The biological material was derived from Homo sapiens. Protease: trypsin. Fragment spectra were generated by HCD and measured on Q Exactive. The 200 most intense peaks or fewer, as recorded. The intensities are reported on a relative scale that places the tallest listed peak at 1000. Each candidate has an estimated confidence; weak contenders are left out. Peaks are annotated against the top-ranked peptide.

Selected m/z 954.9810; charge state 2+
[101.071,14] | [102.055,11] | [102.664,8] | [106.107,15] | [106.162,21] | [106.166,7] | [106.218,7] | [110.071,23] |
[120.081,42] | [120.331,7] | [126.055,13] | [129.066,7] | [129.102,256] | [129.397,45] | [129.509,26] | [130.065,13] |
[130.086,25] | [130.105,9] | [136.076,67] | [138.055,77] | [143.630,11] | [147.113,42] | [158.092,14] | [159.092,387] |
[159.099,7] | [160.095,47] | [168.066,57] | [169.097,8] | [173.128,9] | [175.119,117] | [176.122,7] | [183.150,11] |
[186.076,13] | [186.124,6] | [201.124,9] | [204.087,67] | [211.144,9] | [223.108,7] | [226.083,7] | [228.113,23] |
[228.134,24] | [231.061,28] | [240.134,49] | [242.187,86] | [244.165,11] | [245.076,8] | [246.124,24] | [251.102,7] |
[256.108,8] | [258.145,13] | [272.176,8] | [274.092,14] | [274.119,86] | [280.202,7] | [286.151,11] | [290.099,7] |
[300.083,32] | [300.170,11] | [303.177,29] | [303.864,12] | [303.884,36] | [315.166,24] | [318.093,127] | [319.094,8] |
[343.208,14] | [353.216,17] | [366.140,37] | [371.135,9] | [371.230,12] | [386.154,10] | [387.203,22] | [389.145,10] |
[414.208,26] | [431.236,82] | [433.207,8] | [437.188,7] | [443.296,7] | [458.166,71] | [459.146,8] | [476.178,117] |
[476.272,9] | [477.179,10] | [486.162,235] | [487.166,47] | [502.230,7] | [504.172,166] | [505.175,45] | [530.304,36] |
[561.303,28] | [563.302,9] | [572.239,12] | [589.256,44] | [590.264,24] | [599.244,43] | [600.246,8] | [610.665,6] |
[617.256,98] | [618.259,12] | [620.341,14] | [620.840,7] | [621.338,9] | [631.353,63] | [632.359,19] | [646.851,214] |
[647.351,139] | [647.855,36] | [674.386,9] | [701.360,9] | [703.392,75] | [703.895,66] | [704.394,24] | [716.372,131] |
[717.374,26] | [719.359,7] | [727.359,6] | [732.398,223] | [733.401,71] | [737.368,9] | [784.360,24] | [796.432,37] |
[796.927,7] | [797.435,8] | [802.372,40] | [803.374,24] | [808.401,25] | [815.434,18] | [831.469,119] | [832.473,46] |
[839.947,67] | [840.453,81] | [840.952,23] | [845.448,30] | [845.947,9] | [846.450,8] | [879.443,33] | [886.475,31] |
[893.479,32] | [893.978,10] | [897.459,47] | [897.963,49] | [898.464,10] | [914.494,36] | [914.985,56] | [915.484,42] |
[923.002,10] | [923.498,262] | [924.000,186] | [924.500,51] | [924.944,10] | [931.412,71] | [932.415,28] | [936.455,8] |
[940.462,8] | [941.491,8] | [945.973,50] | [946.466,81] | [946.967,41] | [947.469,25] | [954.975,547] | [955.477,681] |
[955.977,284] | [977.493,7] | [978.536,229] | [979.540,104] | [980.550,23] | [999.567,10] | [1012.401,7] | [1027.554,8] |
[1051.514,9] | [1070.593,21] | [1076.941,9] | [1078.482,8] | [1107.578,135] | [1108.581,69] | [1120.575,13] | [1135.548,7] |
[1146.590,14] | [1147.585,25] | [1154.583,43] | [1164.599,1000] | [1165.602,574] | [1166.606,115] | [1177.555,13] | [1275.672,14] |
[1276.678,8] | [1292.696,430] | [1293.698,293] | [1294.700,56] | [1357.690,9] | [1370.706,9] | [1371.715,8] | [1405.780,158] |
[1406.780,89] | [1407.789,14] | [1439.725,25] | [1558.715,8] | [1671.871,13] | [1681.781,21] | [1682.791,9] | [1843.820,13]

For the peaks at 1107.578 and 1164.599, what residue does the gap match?
The two peaks differ by 57.021; this matches glycine (G), residue mass 57.021.

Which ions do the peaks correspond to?
y1 175.119, y2 303.177, y3 431.236, y4 530.304, y5 631.353, y6 732.398, y7 831.469, y8 978.536, y9 1107.578, y10 1164.599, y11 1292.696, y11 2+ 646.851, y12 1405.780, y12 2+ 703.392, y13 2+ 796.432, y14 2+ 839.947, y15 2+ 897.459, b2 231.061, b3 318.093, b4 504.172, b5 617.256, b7 802.372, b8 931.412, b9 1078.482, b10 1177.555, y1-NH3 158.092, y2-NH3 286.151, y3-NH3 414.208, y10-H2O 1146.590, y11-NH3 1275.672, b3-H2O 300.083, b4-H2O 486.162, b5-H2O 599.244, b7-H2O 784.360, a3 290.099, a4 476.178, prec-H2O 2+ 945.973, prec-NH3 2+ 946.466, prec 2+ 954.975, internal-VT-CO 173.128, internal-KG 186.124, internal-VT 201.124, internal-VQ 228.134, internal-LK 242.187, internal-SW-CO 246.124, internal-SW-H2O 256.108, internal-WL-CO 272.176, internal-SW 274.119, internal-WL 300.170, internal-KGE 315.166, internal-DSW-H2O 371.135, internal-SWL 387.203, internal-DSW 389.145, internal-GEFV 433.207, internal-DSWL 502.230, immonium Q 101.071, immonium E 102.055, immonium F 120.081, immonium W 159.092, immonium W 13C 160.095, y1 13C 176.122, b3 13C 319.094, a4 13C 477.179, b4-H2O 13C 487.166, b4 13C 505.175, b5-H2O 13C 600.246, b5 13C 618.259, y5 13C 632.359, y11 2+ 13C 647.351, y11 2+ 13C2 647.855, y12 2+ 13C 703.895, y12 2+ 13C2 704.394, y6 13C 733.401, y13 2+ 13C 796.927, y13 2+ 13C2 797.435, b7 13C 803.374, y7 13C 832.473, y14 2+ 13C 840.453, y14 2+ 13C2 840.952, y15 2+ 13C 897.963, y15 2+ 13C2 898.464, b8 13C 932.415, prec-NH3 2+ 13C 946.967, prec-NH3 2+ 13C2 947.469, prec 2+ 13C 955.477, prec 2+ 13C2 955.977, y8 13C 979.540, y8 13C2 980.550, y9 13C 1108.581, y10 13C 1165.602, y10 13C2 1166.606, y11-NH3 13C 1276.678, y11 13C 1293.698, y11 13C2 1294.700, y12 13C 1406.780, y12 13C2 1407.789

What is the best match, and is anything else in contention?
DDSWLKGEFVTTVQQR (prob. 0.99)

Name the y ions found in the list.
y1, y2, y3, y4, y5, y6, y7, y8, y9, y10, y11, y12, y13, y14 and y15.

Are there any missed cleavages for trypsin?
It contains 1, located after K6.